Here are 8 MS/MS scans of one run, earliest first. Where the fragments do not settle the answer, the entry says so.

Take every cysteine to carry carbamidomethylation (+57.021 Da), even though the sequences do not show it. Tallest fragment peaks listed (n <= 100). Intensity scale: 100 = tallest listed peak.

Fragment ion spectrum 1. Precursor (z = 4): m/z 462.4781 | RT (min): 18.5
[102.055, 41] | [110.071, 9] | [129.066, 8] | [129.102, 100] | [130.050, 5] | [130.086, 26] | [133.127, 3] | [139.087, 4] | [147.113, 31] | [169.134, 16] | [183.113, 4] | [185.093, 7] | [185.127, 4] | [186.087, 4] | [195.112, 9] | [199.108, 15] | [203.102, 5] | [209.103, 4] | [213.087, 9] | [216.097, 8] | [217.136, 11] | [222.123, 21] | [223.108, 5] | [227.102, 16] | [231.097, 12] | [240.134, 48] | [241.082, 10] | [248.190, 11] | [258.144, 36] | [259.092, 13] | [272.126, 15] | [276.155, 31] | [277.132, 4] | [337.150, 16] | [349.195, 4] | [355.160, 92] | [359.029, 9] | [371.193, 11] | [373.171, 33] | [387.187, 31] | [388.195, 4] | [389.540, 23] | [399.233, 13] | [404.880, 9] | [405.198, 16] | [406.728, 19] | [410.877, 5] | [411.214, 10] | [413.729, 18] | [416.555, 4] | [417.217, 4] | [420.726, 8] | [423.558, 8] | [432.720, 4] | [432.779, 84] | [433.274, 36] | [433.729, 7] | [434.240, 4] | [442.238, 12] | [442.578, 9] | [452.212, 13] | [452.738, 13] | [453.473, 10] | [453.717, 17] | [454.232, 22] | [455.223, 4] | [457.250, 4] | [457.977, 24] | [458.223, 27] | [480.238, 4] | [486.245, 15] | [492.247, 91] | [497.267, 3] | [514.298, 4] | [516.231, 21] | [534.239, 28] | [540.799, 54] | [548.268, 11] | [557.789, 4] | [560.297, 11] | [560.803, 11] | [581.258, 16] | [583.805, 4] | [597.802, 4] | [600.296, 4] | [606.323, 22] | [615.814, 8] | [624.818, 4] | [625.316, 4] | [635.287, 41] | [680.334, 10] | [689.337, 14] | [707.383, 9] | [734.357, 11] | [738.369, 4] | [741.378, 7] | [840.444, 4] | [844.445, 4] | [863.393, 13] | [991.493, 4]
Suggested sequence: EKDPEEKKEVTEEEK 99%
Error: -0.6 ppm; Protein: Histone deacetylase 1 (HDAC1, Q13547); Residues the ladder does not order: E1-K2
Identified fragments: y1 147.113, y2 276.155, y3 405.198, y3(2+) 203.102, y4 534.239, y5 635.287, y6 734.357, y7 863.393, y8 991.493, y9(2+) 560.297, y10(2+) 624.818, y11(2+) 689.337, y12(3+) 492.247, b2 258.144, b3 373.171, y1-18 129.102, y1-17 130.086, y3-18 387.187, y4-18 516.231, y10-18(2+) 615.814, y11-18(2+) 680.334, b2-18 240.134, b3-18 355.160, b4-18 452.212, b4-17(2+) 227.102, b5-18 581.258, b9-18(2+) 548.268, b10-18(2+) 597.802, a1 102.055, p-18(4+) 457.977, p-17(4+) 458.223, internal DP-28 185.093, internal DP 213.087, internal TE 231.097, internal EE-18 241.082, internal EE 259.092, internal PEEKKE 741.378, y9(2+) isotope 560.803, y10(2+) isotope 625.316

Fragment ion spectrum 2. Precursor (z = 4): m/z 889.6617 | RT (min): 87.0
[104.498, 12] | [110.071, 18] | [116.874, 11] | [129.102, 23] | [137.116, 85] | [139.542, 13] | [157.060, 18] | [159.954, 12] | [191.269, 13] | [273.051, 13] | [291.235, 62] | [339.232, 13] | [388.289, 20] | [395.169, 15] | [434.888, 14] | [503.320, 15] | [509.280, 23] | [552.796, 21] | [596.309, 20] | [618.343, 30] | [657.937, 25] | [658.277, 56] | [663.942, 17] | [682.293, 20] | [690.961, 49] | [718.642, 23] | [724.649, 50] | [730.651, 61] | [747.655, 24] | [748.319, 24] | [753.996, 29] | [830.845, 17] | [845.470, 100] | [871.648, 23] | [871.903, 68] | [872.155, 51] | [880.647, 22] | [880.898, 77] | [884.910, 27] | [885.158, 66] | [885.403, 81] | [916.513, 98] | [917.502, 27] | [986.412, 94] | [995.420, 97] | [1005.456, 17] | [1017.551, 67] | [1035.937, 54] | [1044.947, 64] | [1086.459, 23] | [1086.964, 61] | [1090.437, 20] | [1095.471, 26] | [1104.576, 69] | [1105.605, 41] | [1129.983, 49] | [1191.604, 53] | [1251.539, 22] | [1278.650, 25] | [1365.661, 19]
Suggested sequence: EQHQHSDLDSNQTHSSGTVTSSSSTANIDDLKK with an M+1 precursor 90%
Protein: Cytoskeleton-associated protein 5 (CKAP5, Q14008); Residues the ladder does not order: E1-H3, Q4-D9, S10-T18, N27-I28, L31-K33
Identified fragments: y3 388.289, y4 503.320, y5 618.343, y7 845.470, y8 916.513, y9 1017.551, y9(2+) 509.280, y10 1104.576, y10(2+) 552.796, y11 1191.604, y11(2+) 596.309, y12 1278.650, y13 1365.661, b3 395.169, b9 1090.437, b18(2+) 995.420, b18(3+) 663.942, b19(2+) 1044.947, b20(2+) 1095.471, b20(3+) 730.651, y1-18 129.102, b18-18(2+) 986.412, b19-18(2+) 1035.937, b20-18(2+) 1086.459, b20-17(2+) 1086.964, b21-18(2+) 1129.983, p-18(4+) 884.910, p-17(4+) 885.158, immonium H 110.071, p-17(4+) isotope 885.403

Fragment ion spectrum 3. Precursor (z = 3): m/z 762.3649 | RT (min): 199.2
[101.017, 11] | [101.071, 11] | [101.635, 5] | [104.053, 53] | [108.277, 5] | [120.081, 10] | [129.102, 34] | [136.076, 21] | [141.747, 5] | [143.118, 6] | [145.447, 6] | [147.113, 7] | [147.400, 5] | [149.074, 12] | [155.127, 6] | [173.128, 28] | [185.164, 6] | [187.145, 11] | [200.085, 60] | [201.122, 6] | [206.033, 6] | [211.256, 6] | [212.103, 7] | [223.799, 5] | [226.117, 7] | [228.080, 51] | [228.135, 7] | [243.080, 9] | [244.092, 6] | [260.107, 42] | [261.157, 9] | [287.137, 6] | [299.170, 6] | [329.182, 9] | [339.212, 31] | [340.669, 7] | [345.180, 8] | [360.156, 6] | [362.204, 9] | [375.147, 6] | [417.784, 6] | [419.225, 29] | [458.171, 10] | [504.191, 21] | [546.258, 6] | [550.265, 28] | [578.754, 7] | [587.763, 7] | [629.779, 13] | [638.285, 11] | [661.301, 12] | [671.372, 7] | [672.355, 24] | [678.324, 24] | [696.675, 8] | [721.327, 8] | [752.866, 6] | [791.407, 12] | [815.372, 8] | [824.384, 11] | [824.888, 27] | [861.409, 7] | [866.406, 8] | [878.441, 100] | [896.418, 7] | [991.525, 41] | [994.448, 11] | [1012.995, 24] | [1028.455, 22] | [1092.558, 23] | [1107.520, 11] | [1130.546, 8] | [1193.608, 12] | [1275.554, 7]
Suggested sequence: MQTDKPFDQTTISLQMGTNK with an M+1 precursor 60%; alternatively MQTDKPFDQ[Deamidated]TTISLQMGTNK 30%
Protein: Calponin-3 (CNN3, Q15417)
Identified fragments under the best match: y1 147.113, y2 261.157, y3 362.204, y4 419.225, y5 550.265, y6 678.324, y7 791.407, y8 878.441, y9 991.525, y11 1193.608, y18(2+) 1012.995, b2 260.107, y1-18 129.102, y3-17 345.180, y6-17 661.301, y8-17 861.409, b2-17 243.080, b4-18 458.171, b10-18(2+) 587.763, b11-18 1275.554, b11-18(2+) 638.285, internal IS-28 173.128, internal IS 201.122, internal DQ 244.092, internal SLQ 329.182, internal PFD 360.156, immonium Q 101.071, immonium M 104.053, immonium F 120.081

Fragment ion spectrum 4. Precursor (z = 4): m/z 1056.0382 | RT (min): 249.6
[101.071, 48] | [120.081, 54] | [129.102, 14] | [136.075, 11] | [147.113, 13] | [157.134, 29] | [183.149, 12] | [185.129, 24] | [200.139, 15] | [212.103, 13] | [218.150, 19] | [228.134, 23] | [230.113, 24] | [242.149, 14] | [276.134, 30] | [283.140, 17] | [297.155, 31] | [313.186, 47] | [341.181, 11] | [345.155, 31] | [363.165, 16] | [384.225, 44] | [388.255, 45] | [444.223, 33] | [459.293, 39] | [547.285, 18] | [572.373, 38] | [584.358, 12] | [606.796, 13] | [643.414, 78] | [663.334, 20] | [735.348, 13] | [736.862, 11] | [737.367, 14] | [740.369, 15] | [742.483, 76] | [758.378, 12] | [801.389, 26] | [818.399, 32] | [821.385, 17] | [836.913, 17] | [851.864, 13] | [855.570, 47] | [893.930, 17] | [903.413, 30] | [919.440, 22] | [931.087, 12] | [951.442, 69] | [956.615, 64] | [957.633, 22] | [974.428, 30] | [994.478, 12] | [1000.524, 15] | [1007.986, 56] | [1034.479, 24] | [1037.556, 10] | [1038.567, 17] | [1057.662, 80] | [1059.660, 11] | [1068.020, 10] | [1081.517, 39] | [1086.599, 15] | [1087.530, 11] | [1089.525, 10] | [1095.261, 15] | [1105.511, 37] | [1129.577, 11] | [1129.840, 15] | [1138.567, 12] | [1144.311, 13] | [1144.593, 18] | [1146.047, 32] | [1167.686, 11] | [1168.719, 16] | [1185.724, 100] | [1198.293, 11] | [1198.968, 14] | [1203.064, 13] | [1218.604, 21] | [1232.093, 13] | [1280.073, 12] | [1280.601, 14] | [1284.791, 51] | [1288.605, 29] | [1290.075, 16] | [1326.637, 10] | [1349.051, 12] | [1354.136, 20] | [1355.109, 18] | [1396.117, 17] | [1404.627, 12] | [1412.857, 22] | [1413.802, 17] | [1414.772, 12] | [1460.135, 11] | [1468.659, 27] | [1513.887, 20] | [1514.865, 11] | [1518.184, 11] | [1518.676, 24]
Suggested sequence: AIQAYGMKPHDIFEANDLFENGNMTQVQTTLVALAGLAK with an M+1 precursor 90%
Protein: Calponin-3 (CNN3, Q15417); Residues the ladder does not order: A1-I2, G6-M7, K8-P9, H10-D11, G36-L37
Identified fragments: y1 147.113, y2 218.150, y4 388.255, y5 459.293, y6 572.373, y7 643.414, y8 742.483, y9 855.570, y10 956.615, y11 1057.662, y12 1185.724, y13 1284.791, y14 1412.857, y15 1513.887, y30(3+) 1087.530, b2 185.129, b3 313.186, b4 384.225, b5 547.285, b7 735.348, b11(2+) 606.796, b12(2+) 663.334, b13(2+) 736.862, b14(2+) 801.389, b15(2+) 836.913, b16(2+) 893.930, b17(2+) 951.442, b18(2+) 1007.986, b19(2+) 1081.517, b20(2+) 1146.047, b21(2+) 1203.064, b22(3+) 821.385, b23(2+) 1288.605, b24(2+) 1354.136, b25(2+) 1404.627, b26(2+) 1468.659, b27(2+) 1518.184, y1-18 129.102, y2-18 200.139, y12-18(2+) 584.358, b23-17(2+) 1280.073, b25-17(2+) 1396.117, b26-17(2+) 1460.135, a2 157.134, internal TQ-18 212.103, internal QV 228.134, internal TQ 230.113, internal IQ 242.149, internal QAY 363.165, immonium Q 101.071, immonium F 120.081, immonium Y 136.075, b13(2+) isotope 737.367, b27(2+) isotope 1518.676

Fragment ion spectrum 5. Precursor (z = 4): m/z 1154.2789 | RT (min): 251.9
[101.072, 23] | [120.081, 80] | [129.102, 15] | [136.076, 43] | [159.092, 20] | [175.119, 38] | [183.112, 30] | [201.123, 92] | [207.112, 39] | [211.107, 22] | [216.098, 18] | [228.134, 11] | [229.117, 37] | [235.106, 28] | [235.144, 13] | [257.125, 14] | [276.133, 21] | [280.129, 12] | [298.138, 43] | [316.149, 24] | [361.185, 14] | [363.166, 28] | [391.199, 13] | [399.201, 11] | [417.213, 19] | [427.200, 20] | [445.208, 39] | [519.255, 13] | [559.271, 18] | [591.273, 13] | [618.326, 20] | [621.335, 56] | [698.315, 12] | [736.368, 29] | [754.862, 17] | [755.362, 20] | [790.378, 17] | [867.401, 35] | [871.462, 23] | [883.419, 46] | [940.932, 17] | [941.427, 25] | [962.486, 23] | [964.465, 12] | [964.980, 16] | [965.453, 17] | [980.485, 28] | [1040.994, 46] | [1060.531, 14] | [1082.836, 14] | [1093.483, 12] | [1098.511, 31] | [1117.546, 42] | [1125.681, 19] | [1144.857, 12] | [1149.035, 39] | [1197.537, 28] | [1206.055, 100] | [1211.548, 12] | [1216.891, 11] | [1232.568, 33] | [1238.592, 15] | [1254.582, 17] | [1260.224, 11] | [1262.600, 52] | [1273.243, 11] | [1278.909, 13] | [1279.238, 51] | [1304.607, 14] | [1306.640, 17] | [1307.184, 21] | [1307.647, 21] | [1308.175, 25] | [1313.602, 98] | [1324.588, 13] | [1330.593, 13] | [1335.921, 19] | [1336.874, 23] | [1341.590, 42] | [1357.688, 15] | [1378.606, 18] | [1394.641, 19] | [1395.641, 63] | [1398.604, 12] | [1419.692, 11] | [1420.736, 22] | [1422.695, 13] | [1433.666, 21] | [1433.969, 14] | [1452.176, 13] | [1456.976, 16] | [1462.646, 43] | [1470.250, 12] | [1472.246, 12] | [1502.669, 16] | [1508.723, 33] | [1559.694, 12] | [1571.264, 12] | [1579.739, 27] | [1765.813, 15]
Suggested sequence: EVSFQSTGESEWKDTNYTLNTDSLDWALYDHLMDFLADR with an M+1 precursor 85%; alternatively other 15%
Protein: Complement component 1 Q subcomponent-binding protein, mitochondrial (C1QBP, Q07021); Residues the ladder does not order: E1-V2, F4-Q5, S6-T7, G8-E9, S10-E11, D14-N16, Y17-T18, S23-L24, F35-L36, A37-D38
Identified fragments: y1 175.119, y3 361.185, y5 621.335, y6 736.368, y7 867.401, y8 980.485, y9 1117.546, y9(2+) 559.271, y10 1232.568, y11 1395.641, y11(2+) 698.315, y12 1508.723, y12(2+) 754.862, y13 1579.739, y13(2+) 790.378, y14 1765.813, y14(2+) 883.419, y15(2+) 940.932, y17(2+) 1040.994, y18(2+) 1098.511, y19(2+) 1149.035, y20(2+) 1206.055, y21(2+) 1262.600, y23(2+) 1394.641, y26(2+) 1559.694, y27(3+) 1082.836, y28(3+) 1144.857, y30(3+) 1216.891, y32(3+) 1278.909, y34(3+) 1341.590, b2 229.117, b3 316.149, b5 591.273, y8-18 962.486, y11-17 1378.606, y20-17(2+) 1197.537, y22-17(2+) 1304.607, b2-18 211.107, b3-18 298.138, b4-18 445.208, b19-17(2+) 1093.483, a2 201.123, internal SF-28 207.112, internal QS 216.098, internal LN 228.134, internal SF 235.106, internal FQ 276.133, internal SFQ 363.166, immonium Q 101.072, immonium F 120.081, immonium Y 136.076, immonium W 159.092, y12(2+) isotope 755.362, y15(2+) isotope 941.427, y32(3+) isotope 1279.238

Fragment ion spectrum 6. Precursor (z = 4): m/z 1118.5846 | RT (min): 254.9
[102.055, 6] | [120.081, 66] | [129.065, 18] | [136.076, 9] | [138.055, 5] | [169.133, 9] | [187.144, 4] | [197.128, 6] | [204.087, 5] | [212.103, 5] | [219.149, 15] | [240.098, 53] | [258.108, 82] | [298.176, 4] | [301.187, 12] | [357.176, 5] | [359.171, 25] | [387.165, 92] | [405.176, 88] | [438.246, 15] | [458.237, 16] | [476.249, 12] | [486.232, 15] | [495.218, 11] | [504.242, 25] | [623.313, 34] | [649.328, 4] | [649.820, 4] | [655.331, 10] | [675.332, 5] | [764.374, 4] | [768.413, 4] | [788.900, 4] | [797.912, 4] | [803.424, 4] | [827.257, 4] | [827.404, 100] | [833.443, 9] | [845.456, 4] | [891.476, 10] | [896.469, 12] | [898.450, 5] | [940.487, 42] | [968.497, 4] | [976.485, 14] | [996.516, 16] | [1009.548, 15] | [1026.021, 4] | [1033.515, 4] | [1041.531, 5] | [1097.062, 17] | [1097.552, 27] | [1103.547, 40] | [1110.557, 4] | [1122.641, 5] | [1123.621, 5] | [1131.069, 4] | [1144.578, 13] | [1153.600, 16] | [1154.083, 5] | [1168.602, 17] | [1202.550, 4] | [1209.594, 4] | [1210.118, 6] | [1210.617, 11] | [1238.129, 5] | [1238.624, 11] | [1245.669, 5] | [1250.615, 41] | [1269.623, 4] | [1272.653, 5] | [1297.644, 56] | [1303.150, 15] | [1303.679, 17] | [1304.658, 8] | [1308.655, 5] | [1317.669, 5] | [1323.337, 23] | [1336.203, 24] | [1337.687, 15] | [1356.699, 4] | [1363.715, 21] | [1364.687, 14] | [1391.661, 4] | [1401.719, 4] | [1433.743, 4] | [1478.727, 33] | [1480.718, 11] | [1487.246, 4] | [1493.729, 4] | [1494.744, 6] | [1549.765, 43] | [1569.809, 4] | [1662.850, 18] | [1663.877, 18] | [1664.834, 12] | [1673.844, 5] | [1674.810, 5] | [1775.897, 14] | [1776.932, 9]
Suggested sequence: EQFVPGPNEKPLYTAEPVTLEDLQLLADLFYLPYEHGPK 90%
Error: +9.3 ppm; Protein: Protein O-GlcNAcase (OGA, O60502); Residues the ladder does not order: E1-Q2, P5-E16, P17-L20, E21-L25, D28-L29, P33-E35, G37-K39
Identified fragments: y3 301.187, y4 438.246, y7 827.404, y8 940.487, y9 1103.547, y10 1250.615, y12 1478.727, y13 1549.765, y14 1662.850, y19(2+) 1131.069, y23(2+) 1336.203, y35(3+) 1323.337, b2 258.108, b3 405.176, b4 504.242, b2-18 240.098, b3-18 387.165, b4-18 486.232, b20-18(2+) 1097.062, b20-17(2+) 1097.552, a1 102.055, a4 476.249, internal VP-28 169.133, internal VP 197.128, internal PN 212.103, internal PVT 298.176, internal DLQ 357.176, internal PGPNE 495.218, internal PGPNEK 623.313, internal PVTLED 655.331, internal PLYTAE 675.332, immonium F 120.081, immonium Y 136.076

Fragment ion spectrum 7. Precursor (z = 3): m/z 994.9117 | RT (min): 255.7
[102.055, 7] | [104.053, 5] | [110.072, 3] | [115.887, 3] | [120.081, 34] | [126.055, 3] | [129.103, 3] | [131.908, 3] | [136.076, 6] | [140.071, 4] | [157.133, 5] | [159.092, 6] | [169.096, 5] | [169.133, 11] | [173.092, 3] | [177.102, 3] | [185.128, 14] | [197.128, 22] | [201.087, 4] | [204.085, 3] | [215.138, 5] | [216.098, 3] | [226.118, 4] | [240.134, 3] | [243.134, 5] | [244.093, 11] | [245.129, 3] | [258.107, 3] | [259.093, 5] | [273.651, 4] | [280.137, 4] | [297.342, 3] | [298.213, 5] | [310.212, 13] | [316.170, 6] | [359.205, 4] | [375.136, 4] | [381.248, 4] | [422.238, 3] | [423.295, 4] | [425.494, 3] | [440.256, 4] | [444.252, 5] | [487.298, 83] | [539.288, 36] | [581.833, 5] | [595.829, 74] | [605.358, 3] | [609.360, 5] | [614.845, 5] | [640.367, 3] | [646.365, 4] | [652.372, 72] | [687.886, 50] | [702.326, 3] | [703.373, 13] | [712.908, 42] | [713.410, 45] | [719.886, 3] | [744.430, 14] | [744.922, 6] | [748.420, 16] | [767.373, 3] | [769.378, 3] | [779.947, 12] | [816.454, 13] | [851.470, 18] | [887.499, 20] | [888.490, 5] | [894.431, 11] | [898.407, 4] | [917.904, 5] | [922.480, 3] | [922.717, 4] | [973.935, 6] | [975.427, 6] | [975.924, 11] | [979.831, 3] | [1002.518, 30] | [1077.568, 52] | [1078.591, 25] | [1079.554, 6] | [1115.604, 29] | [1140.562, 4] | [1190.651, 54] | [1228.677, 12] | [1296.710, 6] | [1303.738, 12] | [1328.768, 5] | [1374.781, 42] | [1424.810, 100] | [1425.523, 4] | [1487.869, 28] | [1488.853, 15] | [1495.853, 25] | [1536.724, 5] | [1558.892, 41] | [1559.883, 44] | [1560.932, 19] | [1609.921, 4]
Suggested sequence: [Gln->pyro-Glu]-QIGSVIRNPEILAIAPVLLDALTDPSRK 90%
Error: +7.3 ppm; Protein: Stalled ribosome sensor GCN1 (GCN1, Q92616); Residues the ladder does not order: Q1-N8, P9-E10, P16-V17, T23-D24, P25-K28
Identified fragments: y4 487.298, y6 703.373, y7 816.454, y8 887.499, y8(2+) 444.252, y9 1002.518, y10 1115.604, y11 1228.677, y11(2+) 614.845, y13 1424.810, y13(2+) 712.908, y14 1495.853, y14(2+) 748.420, b8 851.470, b10 1077.568, b10(2+) 539.288, b11 1190.651, b11(2+) 595.829, b12 1303.738, b12(2+) 652.372, b13 1374.781, b13(2+) 687.886, b14 1487.869, b14(2+) 744.430, b15 1558.892, b15(2+) 779.947, y1-18 129.103, a2 197.128, internal LA-28 157.133, internal AP 169.096, internal LA 185.128, internal LT 215.138, internal EI 243.134, internal ILA 298.213, internal PVL 310.212, internal IAPV 381.248, internal PVLL 423.295, internal PVLLDA 609.360, immonium E 102.055, y13(2+) isotope 713.410, b15 isotope 1559.883

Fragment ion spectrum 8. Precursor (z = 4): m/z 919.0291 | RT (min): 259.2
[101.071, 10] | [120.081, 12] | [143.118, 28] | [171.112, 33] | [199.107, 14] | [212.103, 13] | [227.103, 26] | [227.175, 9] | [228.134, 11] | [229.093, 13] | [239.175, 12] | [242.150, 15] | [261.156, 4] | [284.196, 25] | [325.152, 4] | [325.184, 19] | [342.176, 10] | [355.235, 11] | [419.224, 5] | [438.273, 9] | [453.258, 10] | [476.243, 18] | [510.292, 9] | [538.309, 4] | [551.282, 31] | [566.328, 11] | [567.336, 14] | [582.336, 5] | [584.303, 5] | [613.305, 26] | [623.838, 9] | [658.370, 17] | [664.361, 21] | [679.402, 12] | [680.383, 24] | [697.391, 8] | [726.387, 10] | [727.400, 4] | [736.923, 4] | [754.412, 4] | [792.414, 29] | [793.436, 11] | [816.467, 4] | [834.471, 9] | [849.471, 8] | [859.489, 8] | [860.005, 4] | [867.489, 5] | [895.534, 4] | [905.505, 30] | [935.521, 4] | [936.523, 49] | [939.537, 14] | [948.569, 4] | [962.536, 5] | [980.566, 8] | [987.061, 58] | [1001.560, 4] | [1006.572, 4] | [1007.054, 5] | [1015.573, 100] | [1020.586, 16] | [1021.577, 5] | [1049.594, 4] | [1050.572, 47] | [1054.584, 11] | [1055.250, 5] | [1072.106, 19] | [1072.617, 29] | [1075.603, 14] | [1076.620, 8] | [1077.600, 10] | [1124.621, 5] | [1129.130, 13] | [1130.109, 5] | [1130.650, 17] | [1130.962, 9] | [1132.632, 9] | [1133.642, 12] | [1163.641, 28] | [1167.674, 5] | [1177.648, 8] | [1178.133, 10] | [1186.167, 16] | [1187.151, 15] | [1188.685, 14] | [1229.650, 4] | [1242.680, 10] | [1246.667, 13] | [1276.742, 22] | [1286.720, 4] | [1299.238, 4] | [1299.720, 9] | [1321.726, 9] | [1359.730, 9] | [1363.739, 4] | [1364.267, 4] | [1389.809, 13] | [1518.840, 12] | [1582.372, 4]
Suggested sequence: GLLPEPNILQLLNNLGPSASLQLLLNPLLHGSAGGK with an M+1 precursor 90%
Protein: Ribonucleoprotein PTB-binding 1 (RAVER1, Q8IY67); Residues the ladder does not order: G1-L2, P4-E5, P6-I8, L9-Q10, P17-A19, S20-Q22, P27-L28, S32-A33, G34-K36
Identified fragments: y3 261.156, y5 419.224, y6 476.243, y7 613.305, y8 726.387, y10 936.523, y11 1050.572, y12 1163.641, y12(2+) 582.336, y13 1276.742, y14 1389.809, y17(2+) 859.489, y20(2+) 987.061, y20(3+) 658.370, y21(2+) 1015.573, y22(2+) 1072.106, y23(2+) 1129.130, y24(2+) 1186.167, y25(2+) 1242.680, y26(2+) 1299.238, b2 171.112, b3 284.196, b5 510.292, b8 834.471, b10 1075.603, b11 1188.685, y21-18(2+) 1006.572, y21-17(2+) 1007.054, y24-17(2+) 1177.648, b8-18 816.467, a2 143.118, internal PE-28 199.107, internal PN 212.103, internal PE 227.103, internal LL 227.175, internal NI 228.134, internal NN 229.093, internal LQ 242.150, internal PNI 325.184, internal LNN 342.176, internal ILQ 355.235, internal PNIL 438.273, internal PEPNI 551.282, internal PNILQ 566.328, internal PSASLQ 584.303, internal PEPNIL 664.361, immonium Q 101.071, internal PNILQ isotope 567.336, y22(2+) isotope 1072.617

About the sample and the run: Sample organism: Homo sapiens. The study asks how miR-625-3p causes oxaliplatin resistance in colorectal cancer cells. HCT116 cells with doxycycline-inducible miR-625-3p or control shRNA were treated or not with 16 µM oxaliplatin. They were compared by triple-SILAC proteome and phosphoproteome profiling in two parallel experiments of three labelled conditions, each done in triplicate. SILAC-labelled cell lysates mixed 1:1:1, LysC/trypsin digestion, TiO2 phosphopeptide enrichment (three rounds); nanoLC C18 50 cm, 250 min gradient, Q Exactive DDA Top10 (phospho) or Top12 (proteome); MaxQuant. Recorded for this sample: strain: HCT116; material: cells; medium: SILAC RPMI 1640 with dialysed fetal bovine serum; method: triple SILAC, Q Exactive DDA Top12 proteome. Cleaved with trypsin. For these spectra the fragmentation method was HCD.